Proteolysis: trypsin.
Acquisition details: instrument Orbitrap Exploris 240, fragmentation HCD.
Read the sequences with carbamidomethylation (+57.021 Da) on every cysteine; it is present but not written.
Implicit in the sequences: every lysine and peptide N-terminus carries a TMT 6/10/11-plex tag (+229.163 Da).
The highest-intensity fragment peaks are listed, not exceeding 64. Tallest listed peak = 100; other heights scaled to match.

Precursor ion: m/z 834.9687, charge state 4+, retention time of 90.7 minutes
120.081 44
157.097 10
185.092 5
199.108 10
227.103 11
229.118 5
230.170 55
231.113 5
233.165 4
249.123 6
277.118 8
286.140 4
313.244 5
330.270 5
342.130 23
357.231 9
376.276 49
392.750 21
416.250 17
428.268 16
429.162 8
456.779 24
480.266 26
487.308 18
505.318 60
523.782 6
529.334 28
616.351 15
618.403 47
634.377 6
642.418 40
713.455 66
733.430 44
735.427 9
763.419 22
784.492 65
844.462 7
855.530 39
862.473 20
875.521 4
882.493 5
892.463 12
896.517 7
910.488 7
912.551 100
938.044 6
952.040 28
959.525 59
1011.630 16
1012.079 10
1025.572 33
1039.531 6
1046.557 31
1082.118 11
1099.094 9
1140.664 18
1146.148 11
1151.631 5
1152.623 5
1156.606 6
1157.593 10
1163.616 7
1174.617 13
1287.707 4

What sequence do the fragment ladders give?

Neutral precursor mass: 3335.846 Da, from m/z 834.9687 at charge 4+.

y ions in order from the C-terminus, measured from water plus a proton (19.018):
y1 376.276: +357.258 = K(+229.16)
y2 505.318: +129.042 = E
y3 618.403: +113.085 = L/I
y4 733.430: +115.027 = D
y5 862.473: +129.043 = E
y6 959.525: +97.052 = P
y7 1046.557: +87.032 = S
y8 1174.617: +128.060 = Q
Gap from the last y ion to MH+: 2162.24 = a gap, left open

Starting from a proton (1.007), the b series reads from the N-terminus:
b1 416.250: +415.243 = W with the terminal +229.16
b2 529.334: +113.084 = L/I
b3 642.418: +113.084 = L/I
b4 713.455: +71.037 = A
b5 784.492: +71.037 = A
b6 855.530: +71.038 = A
b7 912.551: +57.021 = G
b9 1140.664: +228.113 = a gap that may be D + L/I, or E + V, or M + P (this step gives no order)

Joining the ladders at b 1140.664 and y 1174.617: 1022.58 = a gap, left open

Result: WLLAAAG(228.113 Da)(1022.58 Da)QSPEDLEK, incomplete where a mass is shown. Leu and Ile weigh the same, so both are written L.

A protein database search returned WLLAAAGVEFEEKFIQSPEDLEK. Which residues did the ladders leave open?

228.113 Da is VE, whose residues add up to 228.111.
1022.58 Da is FEEK(tmt)FI, whose residues add up to 1022.564.
Calculated mass 3335.826 Da; observed 3335.846 Da.

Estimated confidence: 0.99
Fragment annotation:
* 912.55 = b7
* 713.46 = b4
* 784.49 = b5
* 505.32 = y2
* 959.53 = y6
* 230.17 = intact tag
* 376.28 = y1
* 618.40 = y3
* 120.08 = imm(F)
* 733.43 = y4
* 642.42 = b3
* 855.53 = b6
* 1025.57 = b14++
* 1046.56 = y7
* 952.04 = b13++
* 529.33 = b2
* 480.27 = y6++
* 342.13 = int(PED)
* 763.42 = int(FEEK)
* 862.47 = y5
* 487.31 = y2-H2O
* 1140.66 = b9
* 416.25 = b1
* 616.35 = int(EEK)
* 1174.62 = y8
* 1082.12 = b15++
* 1146.15 = b16++
* 227.10 = int(PE)
* 199.11 = int(PE-CO)
* 157.10 = int(GV)
* 1157.59 = y8-NH3
* 1099.09 = y14++
* 429.16 = int(SPED)
* 277.12 = int(EF)
* 1163.62 = y15++
* 896.52 = y11++
* 844.46 = y5-H2O
* 249.12 = int(EF-CO)
* 634.38 = int(EKF)
* 523.78 = y7++
* 1156.61 = y8-H2O
* 229.12 = int(VE)
* 185.09 = int(SP)
* 286.14 = int(GVE)